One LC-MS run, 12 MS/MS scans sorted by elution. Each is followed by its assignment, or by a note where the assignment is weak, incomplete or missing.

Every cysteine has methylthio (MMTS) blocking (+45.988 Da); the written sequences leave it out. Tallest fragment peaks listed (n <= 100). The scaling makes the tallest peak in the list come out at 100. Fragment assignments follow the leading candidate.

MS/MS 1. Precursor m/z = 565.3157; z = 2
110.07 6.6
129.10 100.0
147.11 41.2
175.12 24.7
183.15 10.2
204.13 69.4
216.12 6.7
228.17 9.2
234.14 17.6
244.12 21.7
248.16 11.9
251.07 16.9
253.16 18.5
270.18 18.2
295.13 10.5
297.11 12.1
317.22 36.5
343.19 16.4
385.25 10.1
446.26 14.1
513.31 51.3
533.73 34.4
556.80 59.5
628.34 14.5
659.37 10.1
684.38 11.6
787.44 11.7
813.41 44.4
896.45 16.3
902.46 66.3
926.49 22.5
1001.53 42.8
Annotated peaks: 147.11 [y1 +K], 204.13 [y2 +G], 317.22 [y3 +I], 446.26 [y4 +E], 659.37 [y6 +NV], 787.44 [y7 +Q], 902.46 [y8 +D], 1001.53 [y9 +V], 228.17 [b2 +KV], 343.19 [b3 +D], 684.38 [b6 +QNV], 813.41 [b7 +E], 926.49 [b8 +I], 129.10 [y1-H2O], 556.80 [parent-NH3++]
Ranked matches:
1) KVDQNVEIGK (confidence 0.99)
Share of listed intensity explained: 65%
Measured neutral mass: 1128.617 Da
Specificity: one end was not made by the enzyme
Residues whose order the peaks leave open: N5-V6

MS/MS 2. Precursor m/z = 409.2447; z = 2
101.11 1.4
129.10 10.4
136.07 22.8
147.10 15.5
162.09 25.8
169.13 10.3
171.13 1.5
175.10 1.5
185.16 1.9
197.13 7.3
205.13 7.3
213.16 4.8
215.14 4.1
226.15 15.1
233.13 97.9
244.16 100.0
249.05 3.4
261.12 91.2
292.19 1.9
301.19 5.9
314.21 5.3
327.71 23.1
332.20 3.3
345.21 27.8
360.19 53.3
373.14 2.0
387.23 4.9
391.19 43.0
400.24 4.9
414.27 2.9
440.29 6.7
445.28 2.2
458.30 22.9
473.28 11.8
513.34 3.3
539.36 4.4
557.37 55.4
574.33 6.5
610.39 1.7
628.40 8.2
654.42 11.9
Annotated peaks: 244.16 [y2 +PK], 345.21 [y3 +T], 458.30 [y4 +I], 557.37 [y5 +V], 261.12 [b2 +M(+15.99)I], 360.19 [b3 +V], 473.28 [b4 +I], 574.33 [b5 +T], 129.10 [y1-H2O], 226.15 [y2-H2O], 440.29 [y4-H2O], 539.36 [y5-H2O], 197.13 [b2-CH4SO], 233.13 [a2], 332.20 [a3], 445.28 [a4], 400.24 [parent-H2O++], 185.16 [int IV-CO], 213.16 [int IV], 215.14 [int IT], 314.21 [int VIT], 101.11 [imm(K)]
Ranked matches:
1) M(+15.99)IVITPK (confidence 0.60)
2) M(+15.99)VIITPK (confidence 0.15)
The peaks leave doubt about the order of one residue pair.
Measured neutral mass: 816.475 Da

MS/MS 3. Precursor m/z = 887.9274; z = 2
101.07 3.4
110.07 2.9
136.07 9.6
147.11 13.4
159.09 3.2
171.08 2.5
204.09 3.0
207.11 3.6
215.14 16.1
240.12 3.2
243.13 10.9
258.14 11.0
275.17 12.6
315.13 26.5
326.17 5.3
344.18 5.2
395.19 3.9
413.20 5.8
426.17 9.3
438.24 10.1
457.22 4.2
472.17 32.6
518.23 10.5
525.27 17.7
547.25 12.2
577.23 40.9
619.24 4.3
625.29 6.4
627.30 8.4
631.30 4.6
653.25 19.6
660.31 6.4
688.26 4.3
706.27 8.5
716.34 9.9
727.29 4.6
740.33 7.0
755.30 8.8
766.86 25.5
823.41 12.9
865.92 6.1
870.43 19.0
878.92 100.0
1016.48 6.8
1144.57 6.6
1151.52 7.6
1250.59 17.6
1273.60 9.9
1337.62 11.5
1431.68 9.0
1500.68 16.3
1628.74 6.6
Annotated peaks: 147.11 [y1 +K], 275.17 [y2 +Q], 438.24 [y3 +Y], 525.27 [y4 +S], 1016.48 [y8], 1144.57 [y9 +Q], 1273.60 [y10 +E], 1431.68 [y12 +SA], 716.34 [y12++], 766.86 [y13++ +T], 823.41 [y14++ +L], 243.13 [b2 +EL], 344.18 [b3 +T], 631.30 [b6 +SAE], 1151.52 [b10], 1250.59 [b11 +V], 1337.62 [b12 +S], 1500.68 [b13 +Y], 1628.74 [b14 +Q], 870.43 [y7-H2O], 326.17 [b3-H2O], 413.20 [b4-H2O], 215.14 [a2], 878.92 [parent-H2O++], 101.07 [imm(Q)], 136.07 [imm(Y)]
Ranked matches:
1) ELTSAEQQELVSYQK and a sodium ion in place of a proton (+21.982 Da), position not fixed by the fragments (confidence 0.90)
Measured neutral mass: 1773.840 Da

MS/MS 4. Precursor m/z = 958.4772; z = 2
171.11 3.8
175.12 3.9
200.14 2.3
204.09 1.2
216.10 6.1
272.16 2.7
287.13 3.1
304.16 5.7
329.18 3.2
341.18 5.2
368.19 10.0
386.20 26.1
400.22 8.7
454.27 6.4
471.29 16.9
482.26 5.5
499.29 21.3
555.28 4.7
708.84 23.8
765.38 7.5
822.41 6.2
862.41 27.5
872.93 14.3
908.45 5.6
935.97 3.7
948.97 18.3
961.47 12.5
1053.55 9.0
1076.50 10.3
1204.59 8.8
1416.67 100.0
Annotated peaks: 175.12 [y1 +R], 304.16 [y2 +E], 862.41 [y7], 961.47 [y8 +V], 1076.50 [y9 +D], 1204.59 [y10 +K], 1416.67 [y12 +PD], 708.84 [y12++], 765.38 [y13++ +I], 822.41 [y14++ +N], 872.93 [y15++ +T], 908.45 [y16++ +A], 171.11 [b2 +VA], 272.16 [b3 +T], 386.20 [b4 +N], 499.29 [b5 +I], 1053.55 [b10], 287.13 [y2-NH3], 368.19 [b4-H2O], 482.26 [b5-NH3], 471.29 [a5], 948.97 [parent-H2O++], 216.10 [int TN], 329.18 [int TNI], 341.18 [int PDK], 400.22 [int ATNI], 454.27 [int IPDK], 555.28 [int PDKDV]
Ranked matches:
1) VATNIPDKDVPANFEER as its M+1 isotope (confidence 0.90)
Share of listed intensity explained: 98%
Measured neutral mass: 1914.940 Da (M+1 peak)
Residues whose order the peaks leave open: P6-D7, P11-E15

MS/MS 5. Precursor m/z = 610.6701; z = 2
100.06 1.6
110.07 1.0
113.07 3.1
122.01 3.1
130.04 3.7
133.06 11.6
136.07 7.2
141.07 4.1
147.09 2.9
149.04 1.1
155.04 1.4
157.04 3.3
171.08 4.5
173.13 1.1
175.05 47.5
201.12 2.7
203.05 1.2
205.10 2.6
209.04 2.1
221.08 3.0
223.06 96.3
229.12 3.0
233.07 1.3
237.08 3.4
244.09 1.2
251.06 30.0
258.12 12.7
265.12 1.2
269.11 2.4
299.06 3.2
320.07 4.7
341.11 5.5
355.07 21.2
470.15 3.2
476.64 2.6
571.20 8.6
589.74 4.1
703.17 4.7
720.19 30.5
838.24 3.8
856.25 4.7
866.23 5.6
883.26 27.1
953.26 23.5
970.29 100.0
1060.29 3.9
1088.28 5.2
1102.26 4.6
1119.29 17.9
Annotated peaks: 133.06 [y1 +N], 341.11 [y3 +GE(+21.98)], 470.15 [y4 +E], 571.20 [y5 +T], 720.19 [y6 +C], 883.26 [y7 +Y], 970.29 [y8 +S], 1119.29 [y9 +C], 251.06 [b2 +TC], 1088.28 [b9], 703.17 [y6-NH3], 866.23 [y7-NH3], 953.26 [y8-NH3], 1102.26 [y9-NH3], 320.07 [b3-H2O], 223.06 [a2], 1060.29 [a9], 136.07 [imm(Y)]
Ranked matches:
1) TCSYCTEGEN plus a sodium ion in place of a proton (+21.982 Da), site not determined (confidence 0.90)
Measured neutral mass: 1219.326 Da

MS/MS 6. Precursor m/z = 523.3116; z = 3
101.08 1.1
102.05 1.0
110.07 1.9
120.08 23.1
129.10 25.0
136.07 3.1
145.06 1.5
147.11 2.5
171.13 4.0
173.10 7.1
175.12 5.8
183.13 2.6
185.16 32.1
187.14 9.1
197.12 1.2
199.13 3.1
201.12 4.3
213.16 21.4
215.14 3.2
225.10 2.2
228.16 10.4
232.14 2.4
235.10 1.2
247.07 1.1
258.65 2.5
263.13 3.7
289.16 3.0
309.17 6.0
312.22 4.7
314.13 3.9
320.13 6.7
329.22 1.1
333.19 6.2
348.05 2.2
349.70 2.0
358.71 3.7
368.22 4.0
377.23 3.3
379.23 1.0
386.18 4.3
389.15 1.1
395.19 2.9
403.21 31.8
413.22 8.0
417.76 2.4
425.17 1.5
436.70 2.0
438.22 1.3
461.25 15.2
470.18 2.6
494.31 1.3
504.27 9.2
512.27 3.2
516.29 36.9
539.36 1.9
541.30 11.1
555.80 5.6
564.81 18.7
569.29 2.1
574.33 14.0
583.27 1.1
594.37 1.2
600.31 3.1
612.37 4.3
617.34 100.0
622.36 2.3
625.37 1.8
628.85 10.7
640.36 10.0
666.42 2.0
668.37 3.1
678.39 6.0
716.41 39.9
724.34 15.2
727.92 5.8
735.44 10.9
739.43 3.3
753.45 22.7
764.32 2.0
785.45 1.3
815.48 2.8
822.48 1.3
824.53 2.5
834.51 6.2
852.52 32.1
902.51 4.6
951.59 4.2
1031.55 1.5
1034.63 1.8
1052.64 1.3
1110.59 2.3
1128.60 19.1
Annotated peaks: 175.12 [y1 +R], 289.16 [y2 +N], 403.21 [y3 +N], 516.29 [y4 +L], 258.65 [y4++], 617.34 [y5 +T], 309.17 [y5++], 716.41 [y6 +V], 358.71 [y6++], 815.48 [y7 +V], 902.51 [y8 +S], 1031.55 [y9 +E], 1128.60 [y10 +P], 564.81 [y10++], 628.85 [y11++ +K], 678.39 [y12++ +V], 727.92 [y13++ +V], 213.16 [b2 +IV], 666.42 [b6], 753.45 [b7 +S], 377.23 [b7++], 852.52 [b8 +V], 951.59 [b9 +V], 1052.64 [b10 +T], 386.18 [y3-NH3], 600.31 [y5-NH3], 349.70 [y6-H2O++], 1110.59 [y10-H2O], 555.80 [y10-H2O++], 735.44 [b7-H2O], 834.51 [b8-H2O], 417.76 [b8-H2O++], 1034.63 [b10-H2O], 185.16 [a2], 824.53 [a8], 201.12 [int VT], 215.14 [int TL], 314.13 [int PES], 512.27 [int PESVV], 102.05 [imm(E)]
Ranked matches:
1) IVVKPESVVTLNNR (confidence 0.75)
Measured neutral mass: 1566.913 Da

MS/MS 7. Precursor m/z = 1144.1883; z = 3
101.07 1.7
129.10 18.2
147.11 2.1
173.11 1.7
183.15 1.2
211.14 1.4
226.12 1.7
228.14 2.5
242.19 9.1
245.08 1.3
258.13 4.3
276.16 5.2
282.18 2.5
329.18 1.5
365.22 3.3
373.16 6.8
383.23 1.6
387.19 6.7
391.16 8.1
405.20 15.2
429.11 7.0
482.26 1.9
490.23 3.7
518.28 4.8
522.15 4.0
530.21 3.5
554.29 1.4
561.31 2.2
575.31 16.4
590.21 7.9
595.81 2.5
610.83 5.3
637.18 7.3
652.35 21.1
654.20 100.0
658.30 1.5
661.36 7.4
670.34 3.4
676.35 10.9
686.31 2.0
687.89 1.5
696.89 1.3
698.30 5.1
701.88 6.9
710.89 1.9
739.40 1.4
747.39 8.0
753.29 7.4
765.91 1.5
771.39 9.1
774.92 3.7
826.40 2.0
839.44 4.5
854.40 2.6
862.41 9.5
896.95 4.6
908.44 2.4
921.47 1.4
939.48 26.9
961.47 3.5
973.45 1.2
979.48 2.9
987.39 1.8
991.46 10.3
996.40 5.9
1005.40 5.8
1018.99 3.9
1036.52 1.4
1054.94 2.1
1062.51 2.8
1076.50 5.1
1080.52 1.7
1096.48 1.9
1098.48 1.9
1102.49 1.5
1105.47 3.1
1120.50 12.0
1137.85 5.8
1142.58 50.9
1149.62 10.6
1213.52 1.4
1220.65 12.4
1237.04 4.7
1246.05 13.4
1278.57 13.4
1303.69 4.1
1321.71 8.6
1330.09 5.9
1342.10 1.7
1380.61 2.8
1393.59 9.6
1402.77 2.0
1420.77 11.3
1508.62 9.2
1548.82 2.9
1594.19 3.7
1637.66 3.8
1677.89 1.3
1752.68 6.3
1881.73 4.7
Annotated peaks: 147.11 [y1 +K], 276.16 [y2 +E], 405.20 [y3 +E], 518.28 [y4 +I], 575.31 [y5 +G], 676.35 [y6 +T], 747.39 [y7 +A], 862.41 [y8 +D], 991.46 [y9 +E], 1120.50 [y10 +E], 1278.57 [y12 +GT], 1393.59 [y13 +D], 1508.62 [y14 +D], 1637.66 [y15 +E], 1752.68 [y16 +D], 1881.73 [y17 +E], 1005.40 [y18++ +Q], 1054.94 [y19++ +V], 1105.47 [y20++ +T], 1246.05 [y23++ +PLA], 1330.09 [y25++ +PA], 1380.61 [y26++ +T], 242.19 [b2 +IK], 670.34 [b6], 771.39 [b7 +T], 939.48 [b9 +PA], 1036.52 [b10 +P], 1149.62 [b11 +L], 1220.65 [b12 +A], 610.83 [b12++], 1321.71 [b13 +T], 661.36 [b13++], 1420.77 [b14 +V], 710.89 [b14++], 1548.82 [b15 +Q], 774.92 [b15++], 1677.89 [b16 +E], 839.44 [b16++], 896.95 [b17++ +D], 961.47 [b18++ +E], 1018.99 [b19++ +D], 1076.50 [b20++ +D], 1342.10 [b25++], 129.10 [y1-H2O], 387.19 [y3-H2O], 973.45 [y9-H2O], 1102.49 [y10-H2O], 996.40 [y18-H2O++], 1237.04 [y23-H2O++], 921.47 [b9-H2O], 1303.69 [b13-H2O], 652.35 [b13-H2O++], 1402.77 [b14-H2O], 701.88 [b14-H2O++], 765.91 [b15-H2O++], 1137.85 [parent-H2O+++], 183.15 [int PL-CO], 211.14 [int PL], 245.08 [int ED], 282.18 [int APL], 329.18 [int TVQ], 383.23 [int PLAT], 530.21 [int PSEDT], 101.07 [imm(Q)]
Ranked matches:
1) IKPSEDTPAPLATVQEDEDDGTEEDATGIEEK as its M+1 isotope (confidence 0.99)
Share of listed intensity explained: 61%
Measured neutral mass: 3429.543 Da (M+1 peak)
Residues whose order the peaks leave open: I1-K2, P3-D6, P8-A9, G21-T22

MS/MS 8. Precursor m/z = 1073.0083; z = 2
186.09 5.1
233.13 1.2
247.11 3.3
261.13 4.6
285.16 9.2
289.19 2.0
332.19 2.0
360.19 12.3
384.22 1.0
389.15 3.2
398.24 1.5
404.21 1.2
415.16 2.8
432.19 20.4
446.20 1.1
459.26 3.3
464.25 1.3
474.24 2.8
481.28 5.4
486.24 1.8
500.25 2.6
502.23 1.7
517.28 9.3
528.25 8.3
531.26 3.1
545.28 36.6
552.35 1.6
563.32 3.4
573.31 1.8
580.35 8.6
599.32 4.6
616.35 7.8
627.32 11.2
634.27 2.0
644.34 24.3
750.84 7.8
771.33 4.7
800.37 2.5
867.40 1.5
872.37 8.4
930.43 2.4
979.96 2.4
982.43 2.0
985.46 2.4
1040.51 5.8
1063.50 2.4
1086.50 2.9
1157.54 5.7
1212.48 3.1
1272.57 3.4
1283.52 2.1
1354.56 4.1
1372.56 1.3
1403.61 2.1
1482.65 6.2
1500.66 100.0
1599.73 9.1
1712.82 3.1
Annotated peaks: 289.19 [y3 +AAK], 404.21 [y4 +D], 634.27 [y6 +DD], 771.33 [y7 +H], 872.37 [y8 +T], 985.46 [y9 +I], 1086.50 [y10 +T], 1157.54 [y11 +A], 1272.57 [y12 +D], 1403.61 [y13 +M], 1500.66 [y14 +P], 750.84 [y14++], 1599.73 [y15 +V], 800.37 [y15++], 1712.82 [y16 +L], 930.43 [y17++ +M(+15.99)], 979.96 [y18++ +V], 186.09 [b2 +AN], 285.16 [b3 +V], 432.19 [b4 +M(+15.99)], 545.28 [b5 +L], 644.34 [b6 +V], 1482.65 [y14-H2O], 415.16 [b4-NH3], 481.28 [b5-CH4SO], 528.25 [b5-NH3], 580.35 [b6-CH4SO], 627.32 [b6-NH3], 517.28 [a5], 616.35 [a6], 1040.51 [parent-CH4SO++], 1063.50 [parent-H2O++], 233.13 [int M(+15.99)L-CO], 247.11 [int VM(+15.99)], 261.13 [int M(+15.99)L], 360.19 [int VM(+15.99)L], 459.26 [int VM(+15.99)LV], 474.24 [int NVM(+15.99)L]
Ranked matches:
1) ANVM(+15.99)LVPMDATITHDDDAAK as its M+1 isotope (confidence 0.99)
Share of listed intensity explained: 89%
Measured neutral mass: 2144.002 Da (M+1 peak)
Residues whose order the peaks leave open: A1-N2, A18-K20

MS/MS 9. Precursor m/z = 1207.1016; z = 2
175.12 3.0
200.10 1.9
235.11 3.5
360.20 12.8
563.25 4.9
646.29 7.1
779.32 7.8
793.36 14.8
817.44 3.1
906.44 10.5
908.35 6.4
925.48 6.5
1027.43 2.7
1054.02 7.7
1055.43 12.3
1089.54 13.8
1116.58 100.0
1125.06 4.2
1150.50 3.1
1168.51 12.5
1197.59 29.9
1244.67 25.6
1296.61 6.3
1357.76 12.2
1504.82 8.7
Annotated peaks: 175.12 [y1 +R], 360.20 [y3 +NA], 646.29 [y6 +NGD], 793.36 [y7 +F], 906.44 [y8 +I], 1116.58 [y10 +PI], 1244.67 [y11 +K], 1357.76 [y12 +L], 1504.82 [y13 +F], 817.44 [y14++ +E], 925.48 [y16++ +TD], 1054.02 [y18++ +QE], 1089.54 [y19++ +A], 1125.06 [y20++ +A], 235.11 [b2 +YA], 563.25 [b5 +AQE], 779.32 [b7 +TD], 1055.43 [b9 +EF], 1168.51 [b10 +L], 1296.61 [b11 +K], 1150.50 [b10-H2O], 1027.43 [a9], 1197.59 [parent-H2O++], 200.10 [int AQ]
Ranked matches:
1) YAAQETDEFLKPIIFNGDNAR as its M+1 isotope (confidence 0.99)
Share of listed intensity explained: 98%
Measured neutral mass: 2412.189 Da (M+1 peak)
Residues whose order the peaks leave open: Q4-E5, T6-D7, P12-I13, N16-D18, N19-A20

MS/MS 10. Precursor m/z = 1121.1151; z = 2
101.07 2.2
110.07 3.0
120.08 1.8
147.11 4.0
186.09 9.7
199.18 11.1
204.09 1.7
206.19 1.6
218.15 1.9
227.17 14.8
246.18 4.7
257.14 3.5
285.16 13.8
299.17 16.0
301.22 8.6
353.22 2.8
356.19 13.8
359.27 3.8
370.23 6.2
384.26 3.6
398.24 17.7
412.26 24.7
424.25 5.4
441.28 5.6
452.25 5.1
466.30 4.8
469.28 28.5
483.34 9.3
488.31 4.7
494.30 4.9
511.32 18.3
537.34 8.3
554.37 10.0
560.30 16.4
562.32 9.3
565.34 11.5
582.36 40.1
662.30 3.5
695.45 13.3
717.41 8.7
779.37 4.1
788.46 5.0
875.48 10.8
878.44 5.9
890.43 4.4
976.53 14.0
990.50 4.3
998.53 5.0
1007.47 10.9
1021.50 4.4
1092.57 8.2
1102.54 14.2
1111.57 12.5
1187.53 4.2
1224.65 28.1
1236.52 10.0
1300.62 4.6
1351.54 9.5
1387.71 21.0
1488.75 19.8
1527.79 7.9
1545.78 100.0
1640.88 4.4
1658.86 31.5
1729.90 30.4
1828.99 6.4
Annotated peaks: 147.11 [y1 +K], 246.18 [y2 +V], 359.27 [y3 +I], 488.31 [y4 +E], 717.41 [y6 +TQ], 875.48 [y8 +SA], 976.53 [y9 +T], 1224.65 [y11 +TF], 1387.71 [y12 +Y], 1488.75 [y13 +T], 1545.78 [y14 +G], 1658.86 [y15 +I], 1729.90 [y16 +A], 227.17 [b2 +LI], 412.26 [b4 +GQ], 511.32 [b5 +V], 582.36 [b6 +A], 695.45 [b7 +I], 494.30 [b5-NH3], 565.34 [b6-NH3], 199.18 [a2], 384.26 [a4], 554.37 [a6], 186.09 [int GQ], 285.16 [int GQV], 299.17 [int IGQ], 356.19 [int GQVA], 101.07 [imm(Q)], 120.08 [imm(F)]
Ranked matches:
1) LIGQVAIGTYTFTSATQEIVK as its M+1 isotope (confidence 0.99)
Share of listed intensity explained: 65%
Measured neutral mass: 2240.216 Da (M+1 peak)
Residues whose order the peaks leave open: G3-Q4, T11-F12, S14-A15, T16-Q17

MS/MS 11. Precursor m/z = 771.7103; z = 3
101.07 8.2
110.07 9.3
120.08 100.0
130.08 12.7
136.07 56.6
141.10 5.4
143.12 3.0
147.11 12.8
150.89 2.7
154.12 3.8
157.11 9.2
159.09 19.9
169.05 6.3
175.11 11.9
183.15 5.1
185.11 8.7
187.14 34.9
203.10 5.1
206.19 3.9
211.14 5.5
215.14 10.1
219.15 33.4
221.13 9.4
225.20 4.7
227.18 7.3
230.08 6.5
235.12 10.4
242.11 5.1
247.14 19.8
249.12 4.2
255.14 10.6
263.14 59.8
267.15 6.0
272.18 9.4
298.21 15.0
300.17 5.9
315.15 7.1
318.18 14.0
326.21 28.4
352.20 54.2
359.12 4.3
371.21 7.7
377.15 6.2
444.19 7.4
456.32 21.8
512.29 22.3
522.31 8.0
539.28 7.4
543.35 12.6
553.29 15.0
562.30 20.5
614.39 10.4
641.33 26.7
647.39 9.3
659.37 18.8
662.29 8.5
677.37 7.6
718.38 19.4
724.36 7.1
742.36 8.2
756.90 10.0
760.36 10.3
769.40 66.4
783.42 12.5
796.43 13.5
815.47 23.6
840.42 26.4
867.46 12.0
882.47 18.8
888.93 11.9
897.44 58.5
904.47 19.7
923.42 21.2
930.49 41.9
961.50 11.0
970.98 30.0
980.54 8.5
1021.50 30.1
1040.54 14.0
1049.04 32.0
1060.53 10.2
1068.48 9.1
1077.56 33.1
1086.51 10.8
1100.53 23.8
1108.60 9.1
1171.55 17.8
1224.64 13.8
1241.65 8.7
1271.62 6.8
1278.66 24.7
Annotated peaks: 147.11 [y1 +K], 456.32 [y4 +PLV], 543.35 [y5 +S], 272.18 [y5++], 614.39 [y6 +A], 815.47 [y8 +SN], 930.49 [y9 +D], 1077.56 [y10 +F], 539.28 [y10++], 1224.64 [y11 +F], 897.44 [y16++], 203.10 [b2 +TT], 760.36 [b7], 923.42 [b8 +Y], 1086.51 [b9 +Y], 1060.53 [y10-NH3], 888.93 [y16-NH3++], 742.36 [b7-H2O], 1068.48 [b9-H2O], 120.08 [imm(F)], 136.07 [imm(Y)], 159.09 [imm(W)]
Ranked matches:
1) TTWQSGVYYFFDSNASPLVK as its M+3 isotope (confidence 0.99)
Share of listed intensity explained: 33%
Measured neutral mass: 2312.109 Da (M+3 peak)
Residues whose order the peaks leave open: W3-Q4, S5-V7, S13-N14, P17-V19

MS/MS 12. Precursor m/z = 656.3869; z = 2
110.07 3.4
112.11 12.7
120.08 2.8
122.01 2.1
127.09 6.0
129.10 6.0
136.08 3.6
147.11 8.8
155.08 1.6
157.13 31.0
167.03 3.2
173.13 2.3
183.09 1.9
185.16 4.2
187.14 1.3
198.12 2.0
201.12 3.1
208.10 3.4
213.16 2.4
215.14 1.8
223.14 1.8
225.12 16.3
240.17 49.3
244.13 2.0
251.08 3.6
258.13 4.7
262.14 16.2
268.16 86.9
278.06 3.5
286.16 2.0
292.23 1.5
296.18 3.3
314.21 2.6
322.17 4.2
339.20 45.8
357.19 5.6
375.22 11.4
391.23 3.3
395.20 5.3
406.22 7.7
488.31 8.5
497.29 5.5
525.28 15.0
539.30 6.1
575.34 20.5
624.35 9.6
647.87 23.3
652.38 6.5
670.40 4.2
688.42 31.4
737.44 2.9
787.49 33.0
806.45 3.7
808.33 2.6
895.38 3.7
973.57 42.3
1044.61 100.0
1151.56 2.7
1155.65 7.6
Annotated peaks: 262.14 [y2 +DK], 375.22 [y3 +L], 488.31 [y4 +L], 575.34 [y5 +S], 688.42 [y6 +L], 787.49 [y7 +V], 973.57 [y8 +W], 1044.61 [y9 +A], 268.16 [b2 +(+26.02)-IQ], 339.20 [b3 +A], 525.28 [b4 +W], 624.35 [b5 +V], 737.44 [b6 +L], 129.10 [y1-H2O], 244.13 [y2-H2O], 1155.65 [y10-NH3], 806.45 [b7-H2O], 112.11 [a1], 240.17 [a2], 497.29 [a4], 647.87 [parent-NH3++], 173.13 [int LS-CO], 185.16 [int VL-CO], 201.12 [int LS], 213.16 [int VL], 286.16 [int WV], 314.21 [int LSL], 357.19 [int AWV]
Ranked matches:
1) (+26.02)-IQAWVLSLLDK (confidence 0.90)
Share of listed intensity explained: 78%
Measured neutral mass: 1310.759 Da
Residues whose order the peaks leave open: I1-Q2, D10-K11

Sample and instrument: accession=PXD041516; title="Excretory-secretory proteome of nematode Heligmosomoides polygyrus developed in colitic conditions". The sample is from Heligmosomoides polygyrus bakeri. L4 larvae collected 6 days post infection, cultured in vitro by sex; excretory-secretory proteins trypsin digested; LC-MS/MS on LTQ Orbitrap Elite (HCD); Mascot search against NCBInr Nematoda. Conditions of this sample: material: excretory-secretory products; time: L4 stage (6 days post infection). For digestion, trypsin was used. The instrument was LTQ Orbitrap Elite.